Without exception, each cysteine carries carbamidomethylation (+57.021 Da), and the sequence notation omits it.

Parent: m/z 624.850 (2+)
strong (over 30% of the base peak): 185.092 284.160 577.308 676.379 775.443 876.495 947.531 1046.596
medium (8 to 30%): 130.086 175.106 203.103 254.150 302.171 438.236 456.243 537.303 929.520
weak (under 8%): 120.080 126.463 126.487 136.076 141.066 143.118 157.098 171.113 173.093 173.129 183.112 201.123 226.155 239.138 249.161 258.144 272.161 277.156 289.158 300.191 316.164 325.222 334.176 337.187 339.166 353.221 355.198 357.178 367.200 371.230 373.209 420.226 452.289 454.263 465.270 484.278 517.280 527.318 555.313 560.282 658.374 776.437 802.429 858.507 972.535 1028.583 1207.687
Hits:
1) TTVATVVPFASR - 0.99
PTMs: none; Chemical formula: C56H93N15O17; Share of listed intensity explained: 86%; Observed mass: 1247.685 Da
Peaks accounted for: 120.080 is Imm-F, 143.118 is internal VA-CO, 171.113 is internal VA, 173.093 is internal AT, 173.129 is internal TV-CO, 175.106 is a2, 183.112 is internal TV-H2O, 185.092 is b2-H2O, 201.123 is internal TV, 203.103 is b2, 254.150 is internal TVA-H2O, 272.161 is internal TVA, 284.160 is b3-H2O, 300.191 is internal TVV, 302.171 is b3, 316.164 is y3-NH3, 355.198 is b4-H2O, 371.230 is internal VATV, 373.209 is b4, 456.243 is b5-H2O, 555.313 is b6-H2O, 560.282 is y5-NH3, 577.308 is y5, 658.374 is y6-H2O, 676.379 is y6, 775.443 is y7, 876.495 is y8, 929.520 is y9-H2O, 947.531 is y9, 1028.583 is y10-H2O, 1046.596 is y10

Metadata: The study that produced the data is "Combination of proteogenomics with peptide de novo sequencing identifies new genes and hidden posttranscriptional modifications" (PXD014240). Organism of origin: Sordaria macrospora. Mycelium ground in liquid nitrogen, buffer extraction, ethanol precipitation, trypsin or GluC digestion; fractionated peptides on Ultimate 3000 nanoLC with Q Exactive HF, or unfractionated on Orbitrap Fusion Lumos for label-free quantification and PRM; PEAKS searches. Recorded for this sample: strain: R19027 (wild type); genotype: wild type; genome: PRJNA391581; material: mycelium; time: 7 days; medium: BMM liquid medium; method: trypsin digestion, pH 8. enzyme=trypsin.